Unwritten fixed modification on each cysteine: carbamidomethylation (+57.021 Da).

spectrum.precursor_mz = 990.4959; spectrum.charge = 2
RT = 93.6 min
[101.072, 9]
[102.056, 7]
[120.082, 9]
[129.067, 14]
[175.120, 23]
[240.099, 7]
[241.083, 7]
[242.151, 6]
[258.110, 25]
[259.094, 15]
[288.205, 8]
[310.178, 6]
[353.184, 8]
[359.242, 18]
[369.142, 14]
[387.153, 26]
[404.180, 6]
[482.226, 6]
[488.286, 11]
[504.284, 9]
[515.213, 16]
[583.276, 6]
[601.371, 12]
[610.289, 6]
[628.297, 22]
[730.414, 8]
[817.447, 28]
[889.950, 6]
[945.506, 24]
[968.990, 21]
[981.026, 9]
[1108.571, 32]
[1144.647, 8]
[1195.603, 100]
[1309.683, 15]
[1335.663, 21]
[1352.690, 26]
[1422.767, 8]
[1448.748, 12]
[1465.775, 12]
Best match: GAEEQLR(+0.98)SYQSELEALR
Conf.: 99%
Competing matches: none close
Modifications: citrullination on R7; Chemical formula: C83H134N24O32; Share of listed intensity explained: 81%; Protein match: Periplakin (PPL, O60437); Species: Homo sapiens; Residues the ladder does not order: G1-A2
Peaks accounted for: {"a2": 101.072, "imm. E": 102.056, "b2": 129.067, "y1": 175.120, "b3-H2O": 240.099, "internal-EE-H2O": 241.083, "internal-QL": 242.151, "b3": 258.110, "internal-EE": 259.094, "y2": 288.205, "y3": 359.242, "b4-H2O": 369.142, "b4": 387.153, "y4": 488.286, "b5": 515.213, "y5": 601.371, "b6-H2O": 610.289, "b6": 628.297, "y6": 730.414, "y7": 817.447, "y8": 945.506, "y9": 1108.571, "y10": 1195.603, "y11-NH3": 1335.663, "y11": 1352.690, "y12-NH3": 1448.748, "y12": 1465.775}

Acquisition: In terms of species, the sample is from Homo sapiens. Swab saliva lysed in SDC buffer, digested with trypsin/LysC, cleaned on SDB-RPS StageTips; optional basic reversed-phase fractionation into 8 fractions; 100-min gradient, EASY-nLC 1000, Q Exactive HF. The sample: material: saliva; clinical group: healthy; fraction: 4. Proteins were digested with trypsin. Acquired with HCD fragmentation.